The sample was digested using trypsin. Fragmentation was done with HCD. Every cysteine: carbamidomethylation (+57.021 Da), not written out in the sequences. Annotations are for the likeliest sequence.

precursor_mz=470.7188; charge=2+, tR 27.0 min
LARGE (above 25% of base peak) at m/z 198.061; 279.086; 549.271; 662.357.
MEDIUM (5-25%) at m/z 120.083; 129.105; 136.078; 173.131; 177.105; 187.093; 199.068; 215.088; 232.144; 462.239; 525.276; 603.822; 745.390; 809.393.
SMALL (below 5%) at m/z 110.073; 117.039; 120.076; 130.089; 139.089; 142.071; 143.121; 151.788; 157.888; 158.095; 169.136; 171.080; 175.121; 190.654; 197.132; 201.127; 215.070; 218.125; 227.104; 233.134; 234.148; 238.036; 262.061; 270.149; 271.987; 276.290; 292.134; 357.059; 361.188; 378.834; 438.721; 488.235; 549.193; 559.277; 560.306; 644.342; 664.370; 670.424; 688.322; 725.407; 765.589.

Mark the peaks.
y1 +R (175.121); y2 +G (232.144); y3 +E (361.188); y4 +T (462.239); y5 +S (549.271); y6 +L (662.357); y7 +M(ox) (809.393); b2 +MM(ox) (279.086); y1-NH3 (158.095); y6-H2O (644.342); y7-CH4SO (745.390); b2-CH4SO (215.088); parent-CH4SO²⁺ (438.721); internal-LS-CO (173.131); internal-LS (201.127)

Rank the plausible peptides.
{"MM(ox)LSTEGR": "fairly confident, 95%"}

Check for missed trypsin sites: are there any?
Zero.